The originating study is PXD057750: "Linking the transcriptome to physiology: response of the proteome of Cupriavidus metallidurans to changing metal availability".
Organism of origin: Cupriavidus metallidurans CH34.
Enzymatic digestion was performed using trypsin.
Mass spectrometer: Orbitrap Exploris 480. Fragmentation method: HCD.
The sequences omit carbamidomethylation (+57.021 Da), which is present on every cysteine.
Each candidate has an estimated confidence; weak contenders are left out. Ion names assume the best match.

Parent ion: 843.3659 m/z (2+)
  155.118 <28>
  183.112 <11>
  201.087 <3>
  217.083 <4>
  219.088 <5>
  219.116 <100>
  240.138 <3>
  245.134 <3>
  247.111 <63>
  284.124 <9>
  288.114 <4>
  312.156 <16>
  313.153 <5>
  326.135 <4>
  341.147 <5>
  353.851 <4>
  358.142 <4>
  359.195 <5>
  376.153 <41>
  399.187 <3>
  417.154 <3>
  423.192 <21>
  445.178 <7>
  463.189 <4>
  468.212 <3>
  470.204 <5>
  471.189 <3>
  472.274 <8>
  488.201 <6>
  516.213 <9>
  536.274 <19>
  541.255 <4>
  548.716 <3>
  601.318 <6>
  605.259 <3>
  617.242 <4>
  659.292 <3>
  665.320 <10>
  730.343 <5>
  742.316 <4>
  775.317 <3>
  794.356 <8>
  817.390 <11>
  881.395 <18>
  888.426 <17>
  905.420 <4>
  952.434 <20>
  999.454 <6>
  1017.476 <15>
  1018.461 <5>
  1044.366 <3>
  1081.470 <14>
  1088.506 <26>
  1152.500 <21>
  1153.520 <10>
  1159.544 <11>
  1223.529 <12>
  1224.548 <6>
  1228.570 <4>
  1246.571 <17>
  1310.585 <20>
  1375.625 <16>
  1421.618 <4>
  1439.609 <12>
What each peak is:
423.192  y3
536.274  y4
665.320  y5
794.356  y6
881.395  y7
952.434  y8
1081.470  y9
1152.500  y10
1223.529  y11
1310.585  y12
1439.609  y13
247.111  b2
376.153  b3
463.189  b4
605.259  b6
359.195  y3-CH4SO
472.274  y4-CH4SO
601.318  y5-CH4SO
817.390  y7-CH4SO
888.426  y8-CH4SO
468.212  y8-NH3^2
1017.476  y9-CH4SO
1088.506  y10-CH4SO
1159.544  y11-CH4SO
1246.571  y12-CH4SO
1375.625  y13-CH4SO
1421.618  y13-H2O
183.112  b2-CH4SO
312.156  b3-CH4SO
358.142  b3-H2O
399.187  b4-CH4SO
445.178  b4-H2O
516.213  b5-H2O
219.116  a2
201.087  AE internal
217.083  ES internal
Top candidate: M(ox)VESAAEASEELM(ox)EK, 99%
Chemical formula: C67H112N16O30S2
Share of listed intensity explained: 80%
Backbone bonds with an ion: 11 of 14
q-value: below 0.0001
From protein: Elongation factor G 1 (fusA1, Q1LI29)
Position in protein: 222-236